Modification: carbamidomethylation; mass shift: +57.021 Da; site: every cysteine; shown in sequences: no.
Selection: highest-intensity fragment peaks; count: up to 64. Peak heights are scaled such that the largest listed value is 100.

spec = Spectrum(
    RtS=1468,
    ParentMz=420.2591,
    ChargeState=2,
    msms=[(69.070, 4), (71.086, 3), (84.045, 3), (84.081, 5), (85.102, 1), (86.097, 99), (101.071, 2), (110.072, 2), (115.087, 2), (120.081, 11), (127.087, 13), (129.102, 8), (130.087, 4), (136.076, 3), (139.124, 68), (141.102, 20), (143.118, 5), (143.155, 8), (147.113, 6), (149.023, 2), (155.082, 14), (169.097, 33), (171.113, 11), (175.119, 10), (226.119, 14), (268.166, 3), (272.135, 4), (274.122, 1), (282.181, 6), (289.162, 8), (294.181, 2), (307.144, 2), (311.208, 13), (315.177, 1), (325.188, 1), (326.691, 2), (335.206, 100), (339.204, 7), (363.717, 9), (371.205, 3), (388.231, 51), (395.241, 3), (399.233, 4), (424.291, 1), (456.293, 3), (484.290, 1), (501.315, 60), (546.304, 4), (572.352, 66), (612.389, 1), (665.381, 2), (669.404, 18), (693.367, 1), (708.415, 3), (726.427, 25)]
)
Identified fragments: {"335.206": "y6++", "86.097": "imm(L/I)", "572.352": "y5", "501.315": "y4", "169.097": "internal-PA", "141.102": "internal-PA-CO", "669.404": "y6", "311.208": "a4", "171.113": "b2", "175.119": "y1", "339.204": "b4", "282.181": "internal-LPA", "143.118": "a2", "84.081": "imm(K-NH3)", "268.166": "b3", "326.691": "y6-NH3++", "484.290": "y4-NH3"}
Best candidate: GLPAPKTR (0.65); LGPAPKTR (0.25)
These differ by one swap of neighbours.
Neutral mass: 838.504 Da

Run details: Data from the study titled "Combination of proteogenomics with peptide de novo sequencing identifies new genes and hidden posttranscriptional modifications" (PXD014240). Sample source (organism): Sordaria macrospora. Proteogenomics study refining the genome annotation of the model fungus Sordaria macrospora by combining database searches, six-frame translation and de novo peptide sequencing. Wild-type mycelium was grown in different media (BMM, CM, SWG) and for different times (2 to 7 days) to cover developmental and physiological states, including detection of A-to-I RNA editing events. Conditions of this sample: strain: R19027 (wild type); genotype: wild type; genome: PRJNA391581; material: mycelium; time: 7 days; medium: BMM liquid medium; method: trypsin digestion, pH 8. Cleaved with trypsin.